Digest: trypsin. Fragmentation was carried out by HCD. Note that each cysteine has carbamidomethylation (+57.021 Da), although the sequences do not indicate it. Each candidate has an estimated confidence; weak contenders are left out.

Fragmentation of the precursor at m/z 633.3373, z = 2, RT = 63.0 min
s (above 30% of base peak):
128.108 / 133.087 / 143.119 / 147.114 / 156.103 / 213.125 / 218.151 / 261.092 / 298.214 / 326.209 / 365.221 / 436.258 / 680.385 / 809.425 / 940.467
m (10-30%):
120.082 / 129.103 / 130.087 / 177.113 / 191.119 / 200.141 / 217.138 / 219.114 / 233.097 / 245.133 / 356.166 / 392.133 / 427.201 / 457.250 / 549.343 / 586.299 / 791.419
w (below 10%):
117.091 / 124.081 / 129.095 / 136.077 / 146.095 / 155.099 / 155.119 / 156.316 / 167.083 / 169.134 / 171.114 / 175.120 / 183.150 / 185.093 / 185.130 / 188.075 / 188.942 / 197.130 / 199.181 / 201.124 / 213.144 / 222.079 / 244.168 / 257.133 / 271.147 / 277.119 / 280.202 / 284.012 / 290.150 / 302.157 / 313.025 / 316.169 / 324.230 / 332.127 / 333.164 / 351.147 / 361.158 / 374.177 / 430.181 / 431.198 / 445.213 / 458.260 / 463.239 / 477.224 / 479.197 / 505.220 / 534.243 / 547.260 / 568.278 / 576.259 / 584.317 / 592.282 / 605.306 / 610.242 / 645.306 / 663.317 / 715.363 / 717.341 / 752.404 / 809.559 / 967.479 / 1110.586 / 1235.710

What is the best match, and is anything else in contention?
[Acetyl]-LGLMEMIAFAK
Estimated probability: 0.99

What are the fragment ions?
120.082 (imm(F)), 128.108 (a1), 129.103 (y1-H2O), 130.087 (y1-NH3), 143.119 (internal GL-CO), 147.114 (y1), 156.103 (b1), 171.114 (internal GL), 185.130 (a2), 191.119 (internal AF-CO), 200.141 (y2-H2O), 201.124 (y2-NH3), 213.125 (b2), 217.138 (internal LM-CO), 218.151 (y2), 219.114 (internal AF), 233.097 (internal ME-CO), 245.133 (internal LM), 261.092 (internal ME), 290.150 (internal AFA), 298.214 (a3), 302.157 (internal GLM), 316.169 (internal MIA), 326.209 (b3), 356.166 (internal LME-H2O), 365.221 (y3), 374.177 (internal LME), 392.133 (internal MEM), 431.198 (internal GLME), 436.258 (y4), 445.213 (internal EMIA), 457.250 (b4), 463.239 (internal MIAF), 505.220 (internal LMEM), 549.343 (y5), 568.278 (b5-H2O), 586.299 (b5), 680.385 (y6), 717.341 (b6), 791.419 (y7-H2O), 809.425 (y7), 940.467 (y8), 1110.586 (y10)

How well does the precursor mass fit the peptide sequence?
Calculation gives m/z 633.3353, hence an error of +3.2 ppm.

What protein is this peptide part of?
Glycerol-3-phosphate dehydrogenase [NAD(+)], cytoplasmic (GPD1, P21695), residues 230 to 240.